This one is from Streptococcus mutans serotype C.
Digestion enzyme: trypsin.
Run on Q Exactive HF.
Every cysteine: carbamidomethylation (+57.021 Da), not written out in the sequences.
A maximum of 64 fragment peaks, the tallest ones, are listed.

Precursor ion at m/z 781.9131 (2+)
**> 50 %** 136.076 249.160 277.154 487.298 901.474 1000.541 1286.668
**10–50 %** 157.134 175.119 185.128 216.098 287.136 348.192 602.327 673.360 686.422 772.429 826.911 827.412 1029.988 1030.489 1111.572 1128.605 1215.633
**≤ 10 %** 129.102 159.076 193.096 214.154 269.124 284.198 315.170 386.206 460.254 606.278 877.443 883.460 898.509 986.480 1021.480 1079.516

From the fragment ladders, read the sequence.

Taking the precursor at m/z 781.9131 with its charge of 2+, we get a neutral mass of 1561.812 Da.

y ions in order from the C-terminus, measured from water plus a proton (19.018):
y1 175.119: +156.101 = R
y ion 487.298: +312.179 = an unresolved gap
y ion 602.327: +115.029 = D
y ion 673.360: +71.033 = A
y ion 772.429: +99.069 = V
y ion 901.474: +129.045 = E
y ion 1000.541: +99.067 = V
y ion 1128.605: +128.064 = Q
y ion 1215.633: +87.028 = S
y ion 1286.668: +71.035 = A
From the last y ion to the whole peptide (MH+): 276.15 = perhaps L/I + Y (order unknown)

b series, N-terminal end first, starting from the mass of a proton (1.007):
b2 277.154: +276.147 = perhaps L/I + Y (order unknown)
b3 348.192: +71.038 = A

Sequence with mass gaps: [gap 276.147]ASQVEVAD[gap 312.179]R.

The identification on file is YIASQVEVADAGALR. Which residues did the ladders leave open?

- YI: calculated 276.147, observed 276.147
- AGAL: calculated 312.180, observed 312.179
Peptide mass: 1561.810 Da (calculated).

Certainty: very strong, 99%
Fragment ions: 901.474 (y9) | 249.160 (a2) | 1286.668 (y13) | 1000.541 (y10) | 136.076 (imm Y) | 487.298 (y5) | 277.154 (b2) | 772.429 (y8) | 157.134 (int. IA-28) | 1215.633 (y12) | 673.360 (y7) | 185.128 (int. IA) | 1128.605 (y11) | 602.327 (y6) | 216.098 (int. SQ) | 348.192 (b3) | 175.119 (y1) | 287.136 (int. ASQ) | 1111.572 (y11-17) | 883.460 (y9-18) | 269.124 (int. ASQ-18) | 386.206 (int. ASQV) | 159.076 (int. AS)